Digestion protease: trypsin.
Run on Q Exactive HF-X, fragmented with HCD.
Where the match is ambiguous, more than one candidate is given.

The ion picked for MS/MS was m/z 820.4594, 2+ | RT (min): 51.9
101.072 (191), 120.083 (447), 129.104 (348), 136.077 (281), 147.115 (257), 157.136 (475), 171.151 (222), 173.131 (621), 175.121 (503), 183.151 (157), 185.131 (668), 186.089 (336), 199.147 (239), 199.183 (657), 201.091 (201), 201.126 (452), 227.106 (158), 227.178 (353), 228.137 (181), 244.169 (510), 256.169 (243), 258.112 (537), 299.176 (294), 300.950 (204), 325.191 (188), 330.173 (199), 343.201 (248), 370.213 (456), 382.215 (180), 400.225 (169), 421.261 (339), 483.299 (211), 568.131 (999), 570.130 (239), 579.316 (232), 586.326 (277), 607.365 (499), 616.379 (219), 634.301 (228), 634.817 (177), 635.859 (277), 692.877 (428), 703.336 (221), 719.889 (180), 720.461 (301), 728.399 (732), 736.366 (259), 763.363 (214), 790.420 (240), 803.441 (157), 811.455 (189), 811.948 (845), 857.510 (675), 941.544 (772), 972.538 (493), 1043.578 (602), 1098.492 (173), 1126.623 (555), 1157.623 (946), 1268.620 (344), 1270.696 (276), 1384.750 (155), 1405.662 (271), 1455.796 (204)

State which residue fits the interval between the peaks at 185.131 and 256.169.
They sit 71.038 apart, and that matches alanine (A) (residue mass 71.037).

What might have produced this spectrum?
ALANLNADHLSVFVR (very strong)

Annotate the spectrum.
imm. F = 120.083, a2 = 157.136, int. LS-CO = 173.131, y1 = 175.121, b2 = 185.131, int. AN = 186.089, int. LS = 201.126, int. NL = 228.137, b3 = 256.169, int. LAN = 299.176, b4 = 370.213, y3 = 421.261, b5 = 483.299, y10++ = 579.316, y5 = 607.365, y11++ = 635.859, y12++ = 692.877, y13-NH3++ = 719.889, y13++ = 728.399, parent-H2O++ = 811.455, parent-NH3++ = 811.948, y7 = 857.510, y8 = 972.538, y9 = 1043.578, y10 = 1157.623, y11 = 1270.696, y12 = 1384.750, y13 = 1455.796
Probable co-eluting peptide: VVNSLGQPIDGLGEIK (2+, m/z 819.97): y1 = 147.115, b2 = 199.147, b4 = 400.225, y6 = 616.379, y9 = 941.544, y11 = 1126.623